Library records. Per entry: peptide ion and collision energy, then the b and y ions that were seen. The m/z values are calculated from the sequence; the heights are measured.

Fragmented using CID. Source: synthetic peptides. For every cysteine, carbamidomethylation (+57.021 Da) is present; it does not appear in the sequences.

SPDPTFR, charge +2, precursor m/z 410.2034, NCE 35
(175.1190 61) y1
(185.0921 250) b2
(260.6476 68) y4 2+
(300.1190 562) b3
(318.1610 408) y5 2+
(322.1874 53) y2
(366.6874 729) y6 2+
(397.1718 19) b4
(423.2350 83) y3
(498.2195 28) b5
(520.2878 999) y4
(635.3148 681) y5
(645.2878 30) b6
(732.3675 20) y6

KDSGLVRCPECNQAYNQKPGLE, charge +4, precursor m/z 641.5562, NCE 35
(244.1292 4) b2
(251.1370 1) b5 2+
(261.1445 9) y2
(272.1605 1) y5 2+
(318.1660 2) y3
(331.1612 1) b3
(336.1898 10) y6 2+
(338.5114 1) b9 3+
(378.7218 29) b7 2+
(381.5256 6) b10 3+
(388.1827 4) b4
(393.2112 77) y7 2+
(415.2187 161) y4
(434.8692 12) b11 3+
(458.7371 26) b8 2+
(472.8835 39) b12 3+
(474.7429 182) y8 2+
(501.2667 20) b5
(507.2635 11) b9 2+
(510.2614 120) y9 2+
(515.5696 511) b13 3+
(543.3137 149) y5
(571.7848 93) b10 2+
(574.2908 17) y10 2+
(593.6031 175) b15 3+
(600.3351 18) b6
(631.3122 41) y11 2+
(631.6174 41) b16 3+
(651.8001 50) b11 2+
(655.2965 17) y16 3+
(671.3723 112) y6
(674.3036 203) b17 3+
(708.8215 74) b12 2+
(711.3275 105) y12 2+
(745.0211 12) y19 3+
(749.3529 9) b19 3+
(756.4363 12) b7
(768.3600 84) b20 3+
(772.8508 344) b13 2+
(774.0318 127) y20 3+
(785.4152 404) y7
(806.0547 430) b21 3+
(808.3694 999) b14 2+
(812.3741 50) y21 3+
(824.3752 18) y14 2+
(889.9011 223) b15 2+
(904.3906 5) y15 2+
(916.4669 2) b8
(946.9225 50) b16 2+
(948.4785 279) y8
(982.4411 1) y16 2+
(1010.9518 103) b17 2+
(1019.5156 52) y9
(1031.9753 1) y17 2+
(1088.5173 1) y18 2+
(1117.0281 1) y19 2+
(1123.5256 1) b19 2+
(1142.5623 1) b10
(1147.5742 1) y10
(1160.5441 1) y20 2+
(1302.5929 1) b11
(1416.6359 1) b12

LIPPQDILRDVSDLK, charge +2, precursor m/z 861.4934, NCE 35
(260.1969 22) y2
(324.2282 1) b3
(375.2238 5) y3
(421.2809 1) b4
(462.2558 6) y4
(473.2718 2) y8 2+
(529.8138 2) y9 2+
(549.3395 1) b5
(561.3243 22) y5
(581.3350 1) b10 2+
(587.3273 3) y10 2+
(630.8691 3) b11 2+
(651.3566 8) y11 2+
(664.3665 5) b6
(674.3852 4) b12 2+
(676.3512 7) y6
(699.8830 11) y12 2+
(731.8986 14) b13 2+
(748.4094 999) y13 2+
(777.4505 3) b7
(788.4407 10) b14 2+
(804.9514 16) y14 2+
(832.4523 6) y7
(890.5346 1) b8
(945.5364 5) y8
(1046.6357 4) b9
(1058.6205 28) y9
(1161.6626 22) b10
(1173.6473 6) y10
(1260.7311 11) b11
(1301.7059 2) y11
(1347.7631 6) b12
(1398.7587 14) y12
(1462.7900 63) b13
(1495.8115 24) y13
(1575.8740 9) b14
(1608.8955 1) y14

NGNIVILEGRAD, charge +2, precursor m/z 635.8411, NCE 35
(205.0819 28) y2
(286.1146 82) b3
(361.1830 39) y3
(387.2112 21) y7 2+
(399.1987 125) b4
(418.2045 224) y4
(493.2875 36) y9 2+
(498.2671 157) b5
(533.8038 278) b10 2+
(547.2471 258) y5
(550.3090 31) y10 2+
(569.3224 999) b11 2+
(578.8196 98) y11 2+
(611.3511 163) b6
(660.3311 239) y6
(724.4352 96) b7
(773.4152 291) y7
(853.4778 120) b8
(872.4836 394) y8
(910.4993 40) b9
(985.5677 64) y9
(1066.6003 99) b10
(1099.6106 5) y10
(1137.6375 13) b11
(1156.6321 1) y11

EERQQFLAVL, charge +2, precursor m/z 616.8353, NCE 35
(231.1703 55) y2
(259.0925 4) b2
(302.2074 19) y3
(409.6932 1) b6 2+
(415.1936 25) b3
(415.2915 25) y4
(466.2352 13) b7 2+
(487.7927 29) y8 2+
(501.7538 396) b8 2+
(543.2521 218) b4
(551.2880 999) b9 2+
(562.3599 14) y5
(671.3107 22) b5
(690.4185 3) y6
(818.3792 29) b6
(818.4771 29) y7
(931.4632 78) b7
(974.5782 5) y8
(1002.5003 141) b8
(1101.5687 7) b9
(1103.6207 1) y9

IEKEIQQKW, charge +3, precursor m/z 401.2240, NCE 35
(186.1181 1) b3 2+
(205.0972 33) y1
(231.1290 2) y3 2+
(243.1339 93) b2
(250.6394 2) b4 2+
(295.1583 12) y4 2+
(307.1814 26) b5 2+
(333.1921 13) y2
(351.7003 11) y5 2+
(371.2107 38) b6 2+
(371.2289 38) b3
(416.2216 1) y6 2+
(461.2507 65) y3
(480.2691 474) y7 2+
(499.2875 25) b8 2+
(500.2715 16) b4
(544.7904 999) y8 2+
(589.3093 20) y4
(613.3555 12) b5
(702.3933 6) y5
(741.4141 6) b6
(831.4359 8) y6
(869.4727 5) b7

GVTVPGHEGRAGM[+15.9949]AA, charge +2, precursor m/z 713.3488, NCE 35
(258.1448 70) b3
(357.2133 22) b4
(365.1489 17) y4
(458.2087 91) y9 2+
(511.2875 80) b6
(535.2458 999) y11 2+
(633.3064 224) b13 2+
(635.3038 150) y13 2+
(649.3086 434) y7
(668.8250 670) b14 2+
(777.3890 43) b8
(778.3512 122) y8
(834.4105 24) b9
(915.4102 39) y9
(972.4316 10) y10
(990.5115 27) b10
(1061.5487 11) b11
(1069.4844 905) y11

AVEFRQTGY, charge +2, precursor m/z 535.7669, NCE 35
(171.1128 197) b2
(182.0812 219) y1
(239.1026 339) y2
(300.1554 128) b3
(302.1661 1) b5 2+
(340.1503 132) y3
(366.1954 10) b6 2+
(416.7192 49) b7 2+
(445.2299 251) b8 2+
(447.2238 70) b4
(450.7141 645) y7 2+
(468.2089 104) y4
(500.2484 82) y8 2+
(603.3250 141) b5
(624.3100 257) y5
(731.3835 235) b6
(771.3784 642) y6
(832.4312 599) b7
(889.4526 456) b8
(900.4210 999) y7
(999.4894 3) y8